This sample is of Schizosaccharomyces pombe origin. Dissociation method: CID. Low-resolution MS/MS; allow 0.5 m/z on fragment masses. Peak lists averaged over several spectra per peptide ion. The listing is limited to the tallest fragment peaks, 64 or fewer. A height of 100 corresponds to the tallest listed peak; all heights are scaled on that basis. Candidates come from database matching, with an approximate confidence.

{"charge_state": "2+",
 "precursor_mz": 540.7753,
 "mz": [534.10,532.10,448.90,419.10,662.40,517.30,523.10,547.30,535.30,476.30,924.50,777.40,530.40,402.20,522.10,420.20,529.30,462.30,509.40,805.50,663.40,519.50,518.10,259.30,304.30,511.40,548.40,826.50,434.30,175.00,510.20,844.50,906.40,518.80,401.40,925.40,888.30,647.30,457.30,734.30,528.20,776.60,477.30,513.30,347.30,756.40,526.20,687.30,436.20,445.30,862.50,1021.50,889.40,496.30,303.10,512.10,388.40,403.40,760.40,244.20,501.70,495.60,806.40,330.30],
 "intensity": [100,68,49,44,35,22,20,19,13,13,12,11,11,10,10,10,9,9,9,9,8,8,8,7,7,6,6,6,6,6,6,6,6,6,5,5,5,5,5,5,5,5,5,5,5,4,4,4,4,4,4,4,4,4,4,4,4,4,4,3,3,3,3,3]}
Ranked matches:
  RFDDLSATR 99%
Modifications: none
Explained intensity: 60%
Protein match: Uncharacterized helicase C694.02 (SPAC694.02, Q9P7T8)
Location: 444-452
Residues the ladder does not order: T8-R9
Marked peaks: y3 at 347.30, y4 at 434.30, y5 at 547.30, y6 at 662.40, y7 at 777.40, y8 at 924.50, b2 at 304.30, b3 at 419.10, b4 at 534.10, b5 at 647.30, b6 at 734.30, b7 at 805.50, y3-NH3 at 330.30, y5-H2O at 529.30, y5-NH3 at 530.40, y7-NH3 at 760.40, b3-NH3 at 402.20, b4-NH3 at 517.30, p-H2O++ at 532.10, b3-NH3 13C at 403.40, b3 13C at 420.20, y5 13C at 548.40, y6 13C at 663.40, b7 13C at 806.40, y8 13C at 925.40